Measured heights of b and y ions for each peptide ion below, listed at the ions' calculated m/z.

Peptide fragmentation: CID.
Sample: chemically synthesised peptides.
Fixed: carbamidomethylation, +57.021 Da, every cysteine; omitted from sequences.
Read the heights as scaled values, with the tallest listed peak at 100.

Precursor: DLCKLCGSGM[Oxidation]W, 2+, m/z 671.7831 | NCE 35
1. 205.097; 7.1 (y1)
2. 229.118; 3.5 (b2)
3. 315.668; 0.3 (b5(2+))
4. 352.133; 6.9 (y2)
5. 389.149; 21.7 (b3)
6. 395.683; 0.2 (b6(2+))
7. 409.154; 16.3 (y3)
8. 424.194; 0.7 (b7(2+))
9. 467.710; 0.6 (b8(2+))
10. 477.712; 0.7 (y8(2+))
11. 496.186; 11.6 (y4)
12. 496.220; 11.6 (b9(2+))
13. 517.244; 21.9 (b4)
14. 553.208; 63.4 (y5)
15. 569.738; 27.1 (b10(2+))
16. 614.270; 9.3 (y10(2+))
17. 630.328; 45.9 (b5)
18. 713.238; 63.3 (y6)
19. 790.359; 100.0 (b6)
20. 826.322; 28.5 (y7)
21. 847.380; 21.9 (b7)
22. 934.412; 36.3 (b8)
23. 954.417; 34.8 (y8)
24. 991.434; 8.0 (b9)
25. 1114.448; 18.8 (y9)
26. 1138.469; 29.0 (b10)
27. 1227.532; 0.1 (y10)

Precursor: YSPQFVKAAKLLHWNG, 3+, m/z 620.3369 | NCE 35
1. 190.082; 0.8 (y2)
2. 251.103; 6.4 (b2)
3. 348.155; 0.3 (b3)
4. 370.198; 1.0 (y6(2+))
5. 376.162; 3.8 (y3)
6. 434.245; 0.9 (y7(2+))
7. 461.245; 1.4 (b8(2+))
8. 476.214; 2.0 (b4)
9. 505.283; 3.4 (y9(2+))
10. 513.220; 6.4 (y4)
11. 560.811; 5.1 (b10(2+))
12. 569.330; 15.2 (y10(2+))
13. 626.305; 1.5 (y5)
14. 673.895; 3.3 (b12(2+))
15. 692.398; 8.2 (y12(2+))
16. 722.351; 3.2 (b6)
17. 739.389; 4.4 (y6)
18. 742.425; 17.4 (b13(2+))
19. 756.428; 4.8 (y13(2+))
20. 804.954; 100.0 (y14(2+))
21. 835.464; 10.9 (b14(2+))
22. 848.470; 9.9 (y15(2+))
23. 850.446; 1.5 (b7)
24. 867.484; 2.4 (y7)
25. 892.486; 1.4 (b15(2+))
26. 921.483; 0.8 (b8)
27. 938.521; 1.4 (y8)
28. 992.520; 1.1 (b9)
29. 1009.558; 1.6 (y9)
30. 1120.615; 0.2 (b10)
31. 1137.653; 0.2 (y10)
32. 1233.699; 0.2 (b11)
33. 1236.721; 0.1 (y11)
34. 1346.783; 0.1 (b12)
35. 1383.790; 0.1 (y12)

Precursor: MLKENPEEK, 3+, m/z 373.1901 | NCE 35
1. 147.113; 1.8 (y1)
2. 187.117; 0.1 (b3(2+))
3. 203.103; 0.1 (y3(2+))
4. 245.132; 5.6 (b2)
5. 251.629; 18.1 (y4(2+))
6. 251.638; 18.1 (b4(2+))
7. 276.155; 10.8 (y2)
8. 308.650; 3.2 (y5(2+))
9. 308.660; 3.2 (b5(2+))
10. 357.186; 95.8 (b6(2+))
11. 373.172; 0.1 (y6(2+))
12. 373.227; 0.1 (b3)
13. 405.198; 1.5 (y3)
14. 421.707; 10.0 (b7(2+))
15. 437.219; 30.8 (y7(2+))
16. 486.229; 3.8 (b8(2+))
17. 493.761; 100.0 (y8(2+))
18. 502.251; 12.9 (y4)
19. 502.269; 12.9 (b4)
20. 616.294; 5.2 (y5)
21. 616.312; 5.2 (b5)
22. 713.365; 0.2 (b6)
23. 745.336; 4.6 (y6)
24. 842.408; 0.3 (b7)
25. 873.431; 0.1 (y7)

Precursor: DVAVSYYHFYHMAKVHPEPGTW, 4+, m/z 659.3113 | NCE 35
1. 205.097; 1.2 (y1)
2. 215.103; 2.1 (b2)
3. 286.140; 1.7 (b3)
4. 306.145; 0.3 (y2)
5. 363.166; 0.1 (y3)
6. 374.529; 0.1 (y10(3+))
7. 385.208; 0.8 (b4)
8. 412.190; 0.1 (y7(2+))
9. 418.210; 0.1 (y11(3+))
10. 460.219; 0.9 (y4)
11. 461.544; 0.3 (b11(3+))
12. 468.217; 0.1 (b8(2+))
13. 472.240; 0.2 (b5)
14. 505.224; 0.1 (b12(3+))
15. 518.250; 0.2 (y13(3+))
16. 525.772; 0.1 (y9(2+))
17. 541.751; 0.1 (b9(2+))
18. 561.291; 0.1 (y10(2+))
19. 567.273; 0.2 (y14(3+))
20. 571.601; 0.1 (b14(3+))
21. 589.262; 0.1 (y5)
22. 604.624; 0.2 (b15(3+))
23. 623.282; 0.3 (b10(2+))
24. 635.304; 0.4 (b6)
25. 650.310; 1.2 (b16(3+))
26. 686.314; 0.4 (y6)
27. 695.340; 0.1 (y12(2+))
28. 721.668; 0.5 (y17(3+))
29. 757.332; 0.2 (b12(2+))
30. 758.026; 0.5 (b19(3+))
31. 776.872; 0.1 (y13(2+))
32. 783.702; 6.5 (y19(3+))
33. 798.367; 0.3 (b7)
34. 807.381; 100.0 (y20(3+))
35. 823.373; 0.2 (y7)
36. 840.404; 0.1 (y21(3+))
37. 850.406; 0.2 (y14(2+))
38. 856.898; 0.1 (b14(2+))
39. 906.432; 0.1 (b15(2+))
40. 922.442; 0.1 (y8)
41. 935.426; 0.1 (b8)
42. 974.962; 0.2 (b16(2+))
43. 1000.467; 0.2 (y16(2+))
44. 1023.488; 0.7 (b17(2+))
45. 1050.537; 0.1 (y9)
46. 1081.999; 0.1 (y17(2+))
47. 1082.494; 0.1 (b9)
48. 1088.010; 0.8 (b18(2+))
49. 1121.574; 0.1 (y10)
50. 1125.515; 0.3 (y18(2+))
51. 1136.536; 0.1 (b19(2+))
52. 1210.568; 0.1 (y20(2+))
53. 1215.570; 0.1 (b21(2+))
54. 1245.557; 0.1 (b10)
55. 1260.102; 0.1 (y21(2+))
56. 1382.616; 0.1 (b11)

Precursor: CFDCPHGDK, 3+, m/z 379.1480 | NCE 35
1. 147.113; 6.1 (y1)
2. 160.084; 0.2 (y3(2+))
3. 228.614; 2.3 (y4(2+))
4. 262.140; 1.8 (y2)
5. 277.140; 9.6 (y5(2+))
6. 308.106; 9.4 (b2)
7. 319.161; 8.5 (y3)
8. 357.155; 37.3 (y6(2+))
9. 409.141; 8.3 (b6(2+))
10. 414.669; 100.0 (y7(2+))
11. 423.133; 9.7 (b3)
12. 437.652; 26.3 (b7(2+))
13. 456.220; 6.5 (y4)
14. 488.203; 25.6 (y8(2+))
15. 495.166; 48.0 (b8(2+))
16. 553.273; 17.1 (y5)
17. 583.164; 1.0 (b4)
18. 680.217; 0.1 (b5)
19. 713.304; 1.1 (y6)
20. 817.276; 0.1 (b6)
21. 828.331; 0.2 (y7)
22. 874.297; 0.1 (b7)

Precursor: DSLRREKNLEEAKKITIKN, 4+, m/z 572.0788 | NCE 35
1. 203.066; 1.8 (b2)
2. 210.122; 0.3 (b5(3+))
3. 239.494; 0.2 (y6(3+))
4. 253.137; 0.2 (b6(3+))
5. 261.156; 5.8 (y2)
6. 282.192; 0.6 (y7(3+))
7. 294.689; 0.2 (y5(2+))
8. 295.835; 0.5 (b7(3+))
9. 305.871; 0.5 (y8(3+))
10. 314.680; 2.1 (b5(2+))
11. 316.150; 1.6 (b3)
12. 348.885; 0.5 (y9(3+))
13. 358.737; 10.6 (y6(2+))
14. 371.544; 0.7 (b9(3+))
15. 374.240; 2.5 (y3)
16. 379.201; 4.3 (b6(2+))
17. 414.558; 2.0 (b10(3+))
18. 422.784; 3.1 (y7(2+))
19. 443.249; 3.8 (b7(2+))
20. 457.572; 3.9 (b11(3+))
21. 458.303; 34.9 (y8(2+))
22. 467.608; 1.4 (y12(3+))
23. 472.251; 2.8 (b4)
24. 475.287; 10.1 (y4)
25. 481.251; 2.9 (b12(3+))
26. 500.270; 6.0 (b8(2+))
27. 510.307; 11.7 (y13(3+))
28. 522.824; 9.9 (y9(2+))
29. 523.950; 7.7 (b13(3+))
30. 553.321; 13.4 (y14(3+))
31. 566.648; 2.6 (b14(3+))
32. 587.346; 0.7 (y10(2+))
33. 588.372; 12.8 (y5)
34. 604.343; 27.8 (b15(3+))
35. 621.333; 23.1 (b10(2+))
36. 628.353; 7.5 (b5)
37. 638.025; 13.5 (b16(3+))
38. 643.888; 2.3 (y11(2+))
39. 657.388; 6.1 (y16(3+))
40. 675.720; 100.0 (b17(3+))
41. 685.855; 72.6 (b11(2+))
42. 695.083; 1.5 (y17(3+))
43. 700.909; 3.6 (y12(2+))
44. 716.466; 9.9 (y6)
45. 721.373; 25.8 (b12(2+))
46. 757.395; 3.0 (b6)
47. 764.956; 2.4 (y13(2+))
48. 785.421; 79.3 (b13(2+))
49. 829.478; 1.8 (y14(2+))
50. 844.561; 1.3 (y7)
51. 849.468; 4.1 (b14(2+))
52. 885.490; 0.4 (b7)
53. 906.010; 1.7 (b15(2+))
54. 907.528; 0.5 (y15(2+))
55. 915.599; 1.2 (y8)
56. 956.534; 2.3 (b16(2+))
57. 985.579; 0.1 (y16(2+))
58. 999.533; 0.8 (b8)
59. 1013.076; 5.8 (b17(2+))
60. 1044.641; 0.1 (y9)
61. 1085.637; 0.1 (y18(2+))
62. 1241.660; 0.1 (b10)

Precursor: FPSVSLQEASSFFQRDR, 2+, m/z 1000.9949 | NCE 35
1. 290.146; 2.0 (y2)
2. 332.160; 4.1 (b3)
3. 431.229; 2.6 (b4)
4. 446.247; 0.7 (y3)
5. 518.261; 2.9 (b5)
6. 557.275; 13.1 (y9(2+))
7. 574.306; 2.1 (y4)
8. 621.797; 5.1 (y10(2+))
9. 631.345; 5.9 (b6)
10. 685.826; 3.9 (y11(2+))
11. 721.374; 4.3 (y5)
12. 742.368; 13.3 (y12(2+))
13. 759.404; 8.5 (b7)
14. 785.884; 10.4 (y13(2+))
15. 835.418; 10.0 (y14(2+))
16. 868.442; 12.1 (y6)
17. 878.934; 100.0 (y15(2+))
18. 888.446; 16.0 (b8)
19. 913.939; 8.2 (b16(2+))
20. 927.461; 21.1 (y16(2+))
21. 955.474; 8.4 (y7)
22. 959.483; 7.5 (b9)
23. 1042.506; 4.6 (y8)
24. 1046.515; 1.9 (b10)
25. 1113.544; 33.7 (y9)
26. 1133.547; 0.8 (b11)
27. 1242.586; 3.8 (y10)
28. 1280.616; 0.6 (b12)
29. 1370.645; 3.0 (y11)
30. 1427.684; 0.7 (b13)
31. 1483.729; 1.6 (y12)
32. 1555.743; 1.8 (b14)
33. 1570.761; 2.2 (y13)
34. 1669.829; 1.4 (y14)
35. 1711.844; 8.4 (b15)
36. 1756.861; 0.4 (y15)
37. 1826.871; 72.6 (b16)

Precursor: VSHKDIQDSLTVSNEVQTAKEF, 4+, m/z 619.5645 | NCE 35
1. 187.108; 0.3 (b2)
2. 212.116; 0.4 (y3(2+))
3. 227.462; 0.3 (b6(3+))
4. 270.149; 0.1 (b7(3+))
5. 284.148; 0.7 (b5(2+))
6. 295.129; 5.6 (y2)
7. 298.158; 1.1 (y5(2+))
8. 324.167; 0.2 (b3)
9. 337.502; 0.2 (b9(3+))
10. 340.690; 0.5 (b6(2+))
11. 362.187; 4.2 (y6(2+))
12. 375.196; 0.2 (b10(3+))
13. 404.719; 1.3 (b7(2+))
14. 411.721; 4.1 (y7(2+))
15. 423.224; 9.6 (y3)
16. 441.902; 0.9 (b12(3+))
17. 452.262; 0.4 (b4)
18. 462.233; 2.8 (b8(2+))
19. 470.912; 1.6 (b13(3+))
20. 476.243; 1.0 (y8(2+))
21. 494.261; 11.6 (y4)
22. 505.749; 2.3 (b9(2+))
23. 508.927; 0.9 (b14(3+))
24. 533.264; 1.8 (y9(2+))
25. 551.941; 57.5 (b15(3+))
26. 562.291; 11.4 (b10(2+))
27. 567.289; 1.8 (b5)
28. 576.780; 4.5 (y10(2+))
29. 595.309; 20.6 (y5)
30. 626.314; 0.5 (y11(2+))
31. 627.650; 1.8 (b17(3+))
32. 661.332; 17.9 (b18(3+))
33. 662.349; 16.8 (b12(2+))
34. 676.838; 1.8 (y12(2+))
35. 685.011; 5.9 (b19(3+))
36. 705.865; 19.9 (b13(2+))
37. 718.030; 1.2 (y19(3+))
38. 723.367; 40.9 (y6)
39. 733.380; 2.6 (y13(2+))
40. 762.886; 9.7 (b14(2+))
41. 763.717; 3.0 (y20(3+))
42. 770.724; 98.5 (b21(3+))
43. 776.896; 1.4 (y14(2+))
44. 792.727; 1.2 (y21(3+))
45. 808.431; 1.6 (b7)
46. 822.436; 5.8 (y7)
47. 827.408; 100.0 (b15(2+))
48. 834.410; 0.3 (y15(2+))
49. 876.942; 25.8 (b16(2+))
50. 898.439; 0.4 (y16(2+))
51. 923.458; 0.9 (b8)
52. 940.971; 9.6 (b17(2+))
53. 951.478; 0.8 (y8)
54. 991.495; 2.8 (b18(2+))
55. 1010.490; 0.4 (b9)
56. 1012.495; 0.3 (y18(2+))
57. 1027.013; 34.6 (b19(2+))
58. 1065.521; 0.3 (y9)
59. 1091.061; 1.4 (b20(2+))
60. 1123.574; 0.4 (b10)
61. 1152.553; 0.2 (y10)
62. 1155.582; 0.1 (b21(2+))
63. 1188.588; 0.1 (y21(2+))
64. 1224.622; 0.1 (b11)
65. 1323.690; 0.4 (b12)

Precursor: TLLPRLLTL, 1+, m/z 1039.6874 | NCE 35
1. 328.223; 6.3 (b3)
2. 346.234; 0.4 (y3)
3. 425.276; 0.7 (b4)
4. 459.318; 1.4 (y4)
5. 581.377; 76.6 (b5)
6. 615.419; 5.0 (y5)
7. 694.461; 23.2 (b6)
8. 712.472; 100.0 (y6)
9. 807.545; 30.0 (b7)
10. 825.556; 30.4 (y7)
11. 908.593; 78.6 (b8)
12. 938.640; 18.7 (y8)